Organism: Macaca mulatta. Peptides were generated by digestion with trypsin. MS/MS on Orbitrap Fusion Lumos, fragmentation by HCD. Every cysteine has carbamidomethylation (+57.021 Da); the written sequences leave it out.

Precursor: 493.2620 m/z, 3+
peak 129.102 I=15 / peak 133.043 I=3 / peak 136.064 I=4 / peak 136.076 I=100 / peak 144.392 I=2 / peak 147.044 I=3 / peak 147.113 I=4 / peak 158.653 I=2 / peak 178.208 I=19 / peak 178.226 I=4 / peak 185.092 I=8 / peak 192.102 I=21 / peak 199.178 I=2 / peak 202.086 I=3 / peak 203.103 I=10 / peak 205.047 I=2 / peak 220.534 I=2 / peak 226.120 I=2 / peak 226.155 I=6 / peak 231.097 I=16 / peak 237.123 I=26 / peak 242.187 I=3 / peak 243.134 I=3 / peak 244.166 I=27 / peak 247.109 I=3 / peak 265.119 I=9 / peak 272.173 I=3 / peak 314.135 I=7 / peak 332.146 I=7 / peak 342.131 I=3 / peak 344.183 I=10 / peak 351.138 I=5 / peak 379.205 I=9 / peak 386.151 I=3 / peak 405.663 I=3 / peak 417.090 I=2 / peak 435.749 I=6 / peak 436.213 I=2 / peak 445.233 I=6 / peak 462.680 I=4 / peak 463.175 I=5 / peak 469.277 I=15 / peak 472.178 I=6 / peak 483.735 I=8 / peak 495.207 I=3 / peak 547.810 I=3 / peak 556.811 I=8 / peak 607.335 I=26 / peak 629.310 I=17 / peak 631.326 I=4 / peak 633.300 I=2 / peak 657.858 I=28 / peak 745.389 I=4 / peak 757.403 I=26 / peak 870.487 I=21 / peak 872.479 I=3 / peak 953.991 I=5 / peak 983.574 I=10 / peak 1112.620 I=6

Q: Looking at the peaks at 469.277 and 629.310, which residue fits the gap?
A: The distance between the peaks is 160.033, which fits the residue mass of cysteine (C) with carbamidomethylation, 160.031.

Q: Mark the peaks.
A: y1 +K at 147.113, y2 +P at 244.166, y4 +PQ at 469.277, y5 +C at 629.310, y6 +K at 757.403, y6(2+) at 379.205, y7 +I at 870.487, y7(2+) at 435.749, y8 +I at 983.574, y9 +E at 1112.620, y9(2+) at 556.811, y10(2+) +T at 607.335, y11(2+) +T at 657.858, b2 +YT at 265.119, b4 +TE at 495.207, y1-H2O at 129.102, y2-H2O at 226.155, y9-H2O(2+) at 547.810, b2-H2O at 247.109, a2 at 237.123, int. TT-H2O at 185.092, int. TT at 203.103, int. PQ at 226.120, int. TE at 231.097, int. IK at 242.187, int. EI at 243.134, int. TTE-H2O at 314.135, int. TTE at 332.146, int. TEI at 344.183, int. CPQ at 386.151, int. TTEI at 445.233, immonium C(cam) at 133.043, immonium Y at 136.076

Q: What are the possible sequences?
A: {"YTTEIIKCPQPK": "firm, 99%"}

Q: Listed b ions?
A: b2 and b4.

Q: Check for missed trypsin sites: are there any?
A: No cut occurred after K7, so the count is 1.